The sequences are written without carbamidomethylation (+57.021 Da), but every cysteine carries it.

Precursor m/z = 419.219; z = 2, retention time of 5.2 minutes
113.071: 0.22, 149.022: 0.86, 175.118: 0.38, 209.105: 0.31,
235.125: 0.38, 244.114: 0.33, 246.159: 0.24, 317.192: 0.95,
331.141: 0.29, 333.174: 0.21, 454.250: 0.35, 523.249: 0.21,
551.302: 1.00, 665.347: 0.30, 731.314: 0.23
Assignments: {"175.118": "y1", "209.105": "int. HA", "246.159": "y2", "317.192": "y3", "333.174": "y6++", "454.250": "y4", "551.302": "y5", "665.347": "y6"}
Sequence: ATNPHAAR
Match probability: 99%
Mods: none
Calculated monoisotopic mass: 836.4253 Da
Backbone bonds with an ion: 6 of 7
Order taken from the database: A1-T2

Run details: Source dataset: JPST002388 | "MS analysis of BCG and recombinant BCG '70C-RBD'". Conditions of this sample: organism: Mycobacterium bovis BCG; medium: Sauton medium; extract: SDS-PAGE gel band, in-gel trypsin digest. The protein sample was treated with trypsin for digestion. The mass spectrometer was TripleTOF 5600.